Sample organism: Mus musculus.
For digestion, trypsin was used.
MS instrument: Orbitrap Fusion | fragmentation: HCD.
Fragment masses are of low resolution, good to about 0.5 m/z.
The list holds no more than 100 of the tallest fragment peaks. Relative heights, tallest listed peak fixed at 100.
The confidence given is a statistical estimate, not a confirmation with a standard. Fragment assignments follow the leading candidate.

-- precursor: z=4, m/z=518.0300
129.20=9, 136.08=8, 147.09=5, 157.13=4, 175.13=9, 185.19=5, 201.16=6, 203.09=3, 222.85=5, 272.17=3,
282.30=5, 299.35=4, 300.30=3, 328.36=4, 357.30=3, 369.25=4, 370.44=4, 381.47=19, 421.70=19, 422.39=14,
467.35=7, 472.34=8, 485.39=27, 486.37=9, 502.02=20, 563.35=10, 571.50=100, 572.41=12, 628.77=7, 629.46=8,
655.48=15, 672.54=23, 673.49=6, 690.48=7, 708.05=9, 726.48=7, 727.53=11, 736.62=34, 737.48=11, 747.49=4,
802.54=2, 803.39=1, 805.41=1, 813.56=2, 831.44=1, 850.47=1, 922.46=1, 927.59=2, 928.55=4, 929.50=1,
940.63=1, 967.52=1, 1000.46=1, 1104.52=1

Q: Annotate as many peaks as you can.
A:
- 175.13: y1 +R
- 472.34: y4 +SPL
- 421.70: y7^2+ +VRD
- 571.50: y10^2+ +PSD
- 381.47: y10^3+
- 672.54: y12^2+ +SD
- 708.05: y13^2+ +A
- 736.62: y14^2+ +G
- 299.35: b3 +KGL
- 485.39: b5 +SV
- 655.48: b7 +LG
- 328.36: b7^2+
- 813.56: b9 +AS
- 928.55: b10 +D
- 157.13: y1-H2O
- 727.53: y14-H2O^2+
- 282.30: b3-NH3
- 369.25: b4-NH3
- 467.35: b5-H2O
- 486.37: b5 isotope
- 929.50: b10 isotope

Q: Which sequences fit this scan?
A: KGLSVLGASDPSDVRDSPLR, probability 0.99